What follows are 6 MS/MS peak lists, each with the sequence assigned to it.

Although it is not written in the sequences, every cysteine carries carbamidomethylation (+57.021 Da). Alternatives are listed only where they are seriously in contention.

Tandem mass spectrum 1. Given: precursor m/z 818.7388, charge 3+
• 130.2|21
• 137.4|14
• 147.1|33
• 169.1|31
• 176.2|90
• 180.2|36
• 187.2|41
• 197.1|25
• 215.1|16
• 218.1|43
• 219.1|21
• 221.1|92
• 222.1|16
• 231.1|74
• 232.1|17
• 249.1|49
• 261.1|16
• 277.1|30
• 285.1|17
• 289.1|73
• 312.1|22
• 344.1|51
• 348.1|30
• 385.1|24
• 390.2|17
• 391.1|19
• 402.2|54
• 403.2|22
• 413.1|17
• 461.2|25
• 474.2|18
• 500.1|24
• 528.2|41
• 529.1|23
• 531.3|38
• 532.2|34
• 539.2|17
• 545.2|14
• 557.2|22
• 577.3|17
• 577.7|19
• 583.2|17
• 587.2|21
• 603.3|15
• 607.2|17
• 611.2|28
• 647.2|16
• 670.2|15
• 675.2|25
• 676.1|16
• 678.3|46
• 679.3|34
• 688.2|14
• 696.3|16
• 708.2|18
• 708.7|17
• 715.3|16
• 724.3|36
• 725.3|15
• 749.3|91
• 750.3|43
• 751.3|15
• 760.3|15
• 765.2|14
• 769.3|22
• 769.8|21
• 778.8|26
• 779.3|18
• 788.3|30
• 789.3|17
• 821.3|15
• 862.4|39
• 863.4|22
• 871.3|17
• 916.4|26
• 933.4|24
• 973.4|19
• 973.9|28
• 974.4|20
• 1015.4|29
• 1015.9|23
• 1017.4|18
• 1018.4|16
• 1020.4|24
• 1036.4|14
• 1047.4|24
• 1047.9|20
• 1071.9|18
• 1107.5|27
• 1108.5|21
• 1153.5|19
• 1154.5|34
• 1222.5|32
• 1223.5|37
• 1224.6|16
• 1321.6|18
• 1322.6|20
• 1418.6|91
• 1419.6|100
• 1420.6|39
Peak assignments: y1 +K = 147.1; y2 +A = 218.1; y3 +A = 289.1; y4 +I = 402.2; y5 +E = 531.3; y6 +F = 678.3; y7 +A = 749.3; y8 +I = 862.4; y9 +A = 933.4; y10 +S = 1020.4; y11 +S = 1107.5; y12 +D = 1222.5; y13 +V = 1321.6; y14 +P = 1418.6; y19²⁺ = 973.4; b2 +FT = 249.1; b9 = 1036.4; b2-H2O = 231.1; b3-H2O = 344.1; b13-H2O²⁺ = 708.7; a2 = 221.1; y18²⁺ or y9-NH3 = 916.4; b22²⁺ or y22²⁺ = 1154.5; y7 isotope = 750.3; y8 isotope = 863.4; y11 isotope = 1108.5; y14 isotope = 1419.6
Candidates:
- FTLM[+15.9949]DGAFHPVDSSAIAFEIAAK (99%)
Share of listed intensity explained: 42%

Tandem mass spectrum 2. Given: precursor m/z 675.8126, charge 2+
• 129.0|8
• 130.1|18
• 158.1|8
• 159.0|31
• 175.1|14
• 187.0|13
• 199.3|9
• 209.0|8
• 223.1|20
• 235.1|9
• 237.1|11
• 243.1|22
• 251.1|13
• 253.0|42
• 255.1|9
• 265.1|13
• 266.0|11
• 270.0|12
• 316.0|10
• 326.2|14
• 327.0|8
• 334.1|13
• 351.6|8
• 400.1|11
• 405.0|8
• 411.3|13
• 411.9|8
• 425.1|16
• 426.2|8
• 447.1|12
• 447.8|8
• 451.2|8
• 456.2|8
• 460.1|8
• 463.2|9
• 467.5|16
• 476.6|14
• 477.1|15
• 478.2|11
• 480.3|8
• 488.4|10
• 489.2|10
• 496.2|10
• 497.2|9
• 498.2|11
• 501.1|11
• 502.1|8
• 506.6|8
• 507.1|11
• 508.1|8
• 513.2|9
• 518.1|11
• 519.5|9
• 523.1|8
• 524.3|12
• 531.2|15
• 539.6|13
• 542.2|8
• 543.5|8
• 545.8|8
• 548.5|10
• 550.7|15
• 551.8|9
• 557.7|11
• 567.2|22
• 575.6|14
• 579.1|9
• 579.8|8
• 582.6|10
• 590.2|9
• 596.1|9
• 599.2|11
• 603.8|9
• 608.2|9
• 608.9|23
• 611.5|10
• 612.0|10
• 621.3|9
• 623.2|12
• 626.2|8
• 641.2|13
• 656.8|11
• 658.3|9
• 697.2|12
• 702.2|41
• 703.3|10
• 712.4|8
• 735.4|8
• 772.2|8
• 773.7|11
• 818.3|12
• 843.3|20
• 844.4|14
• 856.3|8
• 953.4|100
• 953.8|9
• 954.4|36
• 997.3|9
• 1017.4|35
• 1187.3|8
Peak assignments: y1 +R = 175.1; y6 = 702.2; y9 +PAM[+15.9949] = 1017.4; b2 +WM[+15.9949] = 334.1; y1-NH3 = 158.1; b2-H2O = 316.0; y6 isotope = 703.3
Candidates:
- WM[+15.9949]PAM[+15.9949]PETLSR (90%)
Share of listed intensity explained: 10%

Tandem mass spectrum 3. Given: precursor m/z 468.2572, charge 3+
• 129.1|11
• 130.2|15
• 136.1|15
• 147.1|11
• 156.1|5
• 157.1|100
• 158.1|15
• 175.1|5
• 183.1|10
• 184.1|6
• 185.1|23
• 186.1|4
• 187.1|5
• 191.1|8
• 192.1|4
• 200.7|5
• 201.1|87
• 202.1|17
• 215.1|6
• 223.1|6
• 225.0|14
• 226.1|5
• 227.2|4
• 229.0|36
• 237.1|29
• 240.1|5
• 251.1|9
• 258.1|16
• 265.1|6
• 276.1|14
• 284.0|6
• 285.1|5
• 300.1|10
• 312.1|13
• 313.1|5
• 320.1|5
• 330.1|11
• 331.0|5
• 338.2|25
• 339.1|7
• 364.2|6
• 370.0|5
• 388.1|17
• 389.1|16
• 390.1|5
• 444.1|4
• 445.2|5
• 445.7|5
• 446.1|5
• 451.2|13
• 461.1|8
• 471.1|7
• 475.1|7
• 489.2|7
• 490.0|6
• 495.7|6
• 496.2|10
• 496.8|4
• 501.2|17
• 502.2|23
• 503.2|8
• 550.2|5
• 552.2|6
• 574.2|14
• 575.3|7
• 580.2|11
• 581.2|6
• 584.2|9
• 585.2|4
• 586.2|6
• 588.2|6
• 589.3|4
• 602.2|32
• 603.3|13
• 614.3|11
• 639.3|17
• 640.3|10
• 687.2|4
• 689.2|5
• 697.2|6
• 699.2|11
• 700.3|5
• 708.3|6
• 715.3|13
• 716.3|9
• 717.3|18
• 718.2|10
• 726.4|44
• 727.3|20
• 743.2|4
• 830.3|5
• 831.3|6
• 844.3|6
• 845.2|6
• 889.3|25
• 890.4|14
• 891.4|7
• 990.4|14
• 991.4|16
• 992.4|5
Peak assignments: y1 +K = 147.1; y2 +E = 276.1; y3 +I = 389.1; y4 +L = 502.2; y5 +H = 639.3; y6 +S = 726.4; y7 +Y = 889.3; y7²⁺ = 445.2; y8 +T = 990.4; y8²⁺ = 495.7; y9²⁺ +L = 552.2; b2 +AL = 185.1; b3 +D = 300.1; b8²⁺ = 451.2; a2 = 157.1; imm(Y) = 136.1; y3 isotope = 390.1; y4 isotope = 503.2; y6 isotope = 727.3; y7 isotope = 890.4
Candidates:
- ALDLTYSHLIEK (99%)
Share of listed intensity explained: 33%

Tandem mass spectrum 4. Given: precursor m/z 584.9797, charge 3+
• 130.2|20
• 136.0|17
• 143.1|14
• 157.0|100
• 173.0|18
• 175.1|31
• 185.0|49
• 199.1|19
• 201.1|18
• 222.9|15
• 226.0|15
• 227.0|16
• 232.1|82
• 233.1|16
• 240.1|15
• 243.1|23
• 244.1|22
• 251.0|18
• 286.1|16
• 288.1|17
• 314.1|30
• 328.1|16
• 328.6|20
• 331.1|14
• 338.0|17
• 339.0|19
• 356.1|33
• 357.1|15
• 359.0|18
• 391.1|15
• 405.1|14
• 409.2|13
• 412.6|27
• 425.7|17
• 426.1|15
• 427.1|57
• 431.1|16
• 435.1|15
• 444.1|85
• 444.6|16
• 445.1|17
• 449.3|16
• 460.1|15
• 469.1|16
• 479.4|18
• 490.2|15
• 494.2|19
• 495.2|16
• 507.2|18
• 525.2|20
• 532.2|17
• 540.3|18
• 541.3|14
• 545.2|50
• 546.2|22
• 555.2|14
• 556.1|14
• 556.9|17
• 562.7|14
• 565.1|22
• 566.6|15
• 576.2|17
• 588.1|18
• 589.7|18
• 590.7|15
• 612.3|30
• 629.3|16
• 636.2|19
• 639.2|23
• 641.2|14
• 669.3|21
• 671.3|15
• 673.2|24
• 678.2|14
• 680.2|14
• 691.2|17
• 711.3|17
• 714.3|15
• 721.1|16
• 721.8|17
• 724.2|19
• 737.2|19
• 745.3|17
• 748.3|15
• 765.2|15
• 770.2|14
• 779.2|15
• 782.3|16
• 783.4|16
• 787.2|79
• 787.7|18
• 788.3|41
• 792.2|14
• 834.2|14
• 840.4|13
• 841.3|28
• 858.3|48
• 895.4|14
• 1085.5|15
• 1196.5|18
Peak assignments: y1 +R = 175.1; y2 +G = 232.1; y4 +PD = 444.1; y5 +T = 545.2; y6 +Q = 673.2; y7 +N = 787.2; y8 +A = 858.3; y10 +NL = 1085.5; b2 +AI = 185.0; b3 +E = 314.1; b4 +I = 427.1; b5 +L = 540.3; b7 +QN = 782.3; b8 +L = 895.4; y4-H2O = 426.1; y7-NH3 = 770.2; b4-H2O = 409.2; a3 = 286.1; a2 or y1-H2O = 157.0; y15²⁺ or y8-NH3 = 841.3; y5 isotope = 546.2
Candidates:
- AIEILQNLANQTPDGR (99%)
Share of listed intensity explained: 37%

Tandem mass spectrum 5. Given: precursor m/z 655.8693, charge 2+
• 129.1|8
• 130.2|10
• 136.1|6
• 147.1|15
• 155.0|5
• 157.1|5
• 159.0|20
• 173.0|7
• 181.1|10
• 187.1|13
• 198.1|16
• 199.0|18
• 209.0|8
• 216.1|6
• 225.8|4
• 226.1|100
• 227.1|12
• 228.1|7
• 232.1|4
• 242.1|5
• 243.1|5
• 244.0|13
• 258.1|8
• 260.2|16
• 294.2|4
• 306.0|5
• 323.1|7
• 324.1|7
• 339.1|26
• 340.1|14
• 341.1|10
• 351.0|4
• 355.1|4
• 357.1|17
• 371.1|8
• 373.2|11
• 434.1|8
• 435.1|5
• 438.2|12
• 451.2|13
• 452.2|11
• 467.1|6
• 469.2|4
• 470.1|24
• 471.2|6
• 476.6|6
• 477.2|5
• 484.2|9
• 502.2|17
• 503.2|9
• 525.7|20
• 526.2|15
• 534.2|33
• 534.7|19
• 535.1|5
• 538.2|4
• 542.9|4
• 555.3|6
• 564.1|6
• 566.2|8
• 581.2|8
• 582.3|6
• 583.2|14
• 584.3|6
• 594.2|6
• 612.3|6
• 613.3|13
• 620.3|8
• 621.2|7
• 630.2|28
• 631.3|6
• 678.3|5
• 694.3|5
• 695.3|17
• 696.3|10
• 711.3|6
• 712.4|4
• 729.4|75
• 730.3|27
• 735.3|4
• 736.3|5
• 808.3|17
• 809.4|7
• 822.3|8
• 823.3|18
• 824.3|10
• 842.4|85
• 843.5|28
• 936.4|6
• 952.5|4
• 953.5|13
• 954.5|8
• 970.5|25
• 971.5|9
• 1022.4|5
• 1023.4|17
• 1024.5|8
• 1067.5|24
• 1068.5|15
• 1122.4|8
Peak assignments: y1 +K = 147.1; y2 +L = 260.2; y3 +L = 373.2; y4 +E = 502.2; y5 +Q = 630.2; y6 +V = 729.4; y7 +I = 842.4; y8 +Q = 970.5; y9 +P = 1067.5; y9²⁺ = 534.2; b2 +EN = 244.0; b4 +PQ = 469.2; y2-H2O = 242.1; y3-H2O = 355.1; y4-H2O = 484.2; y5-H2O = 612.3; y5-NH3 = 613.3; y6-H2O = 711.3; y8-H2O = 952.5; y8-NH3 = 953.5; b2-H2O = 226.1; b3-H2O = 323.1; b3-NH3 = 324.1; b4-H2O = 451.2; b5-H2O = 564.1; a2 = 216.1; y5 isotope = 631.3; y6 isotope = 730.3; y7 isotope = 843.5; y8-NH3 isotope = 954.5; y8 isotope = 971.5; y9 isotope = 1068.5
Candidates:
- ENPQIVQELLK (99%)
Share of listed intensity explained: 50%

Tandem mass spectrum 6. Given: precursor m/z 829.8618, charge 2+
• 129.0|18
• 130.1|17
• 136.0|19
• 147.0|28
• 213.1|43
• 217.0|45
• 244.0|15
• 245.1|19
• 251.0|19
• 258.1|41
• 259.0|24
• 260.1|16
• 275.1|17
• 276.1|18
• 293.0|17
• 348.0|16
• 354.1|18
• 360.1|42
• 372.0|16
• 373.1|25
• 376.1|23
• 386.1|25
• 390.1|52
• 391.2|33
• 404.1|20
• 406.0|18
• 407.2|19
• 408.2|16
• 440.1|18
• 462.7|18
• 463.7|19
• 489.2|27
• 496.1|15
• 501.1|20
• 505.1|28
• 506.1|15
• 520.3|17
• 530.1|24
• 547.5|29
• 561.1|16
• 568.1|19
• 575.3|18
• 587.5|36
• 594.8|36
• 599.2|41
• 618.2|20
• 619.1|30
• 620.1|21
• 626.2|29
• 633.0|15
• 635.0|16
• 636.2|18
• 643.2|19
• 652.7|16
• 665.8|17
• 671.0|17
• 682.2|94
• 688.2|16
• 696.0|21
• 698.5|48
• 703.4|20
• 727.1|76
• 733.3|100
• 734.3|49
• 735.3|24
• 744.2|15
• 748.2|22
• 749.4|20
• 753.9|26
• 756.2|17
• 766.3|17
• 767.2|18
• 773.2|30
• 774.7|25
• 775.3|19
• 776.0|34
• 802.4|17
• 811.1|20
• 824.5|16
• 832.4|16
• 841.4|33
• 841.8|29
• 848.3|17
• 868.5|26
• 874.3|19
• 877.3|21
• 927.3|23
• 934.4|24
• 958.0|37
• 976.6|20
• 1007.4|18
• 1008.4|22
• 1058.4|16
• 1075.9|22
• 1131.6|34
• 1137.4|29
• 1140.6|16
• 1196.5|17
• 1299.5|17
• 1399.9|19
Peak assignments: y1 +K = 147.0; y2 +E = 276.1; y3 +N = 390.1; y4 +V = 489.2; y5 +F = 636.2; y6 +P = 733.3; y8 +NC = 1007.4; y10 +YE = 1299.5; b2 +FP = 245.1; b3 +D = 360.1; b6 +YEN = 766.3; y1-H2O = 129.0; y3-NH3 = 373.1; b4-H2O = 505.1; b6-H2O = 748.2; a2 = 217.0; imm(Y) = 136.0; y6 isotope = 734.3
Candidates:
- FPDYENCPFVNEK (99%)
Share of listed intensity explained: 22%

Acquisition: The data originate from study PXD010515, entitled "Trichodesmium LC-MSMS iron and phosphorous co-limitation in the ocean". Species of origin: Trichodesmium erythraeum IMS101. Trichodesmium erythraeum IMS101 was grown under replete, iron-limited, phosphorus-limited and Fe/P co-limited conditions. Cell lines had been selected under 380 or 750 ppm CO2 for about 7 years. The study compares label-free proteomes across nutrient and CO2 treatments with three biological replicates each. The sample: strain: IMS101. Enzymatic digestion was performed using trypsin. Recorded on Orbitrap Fusion. Fragment m/z values are accurate only to about 0.5.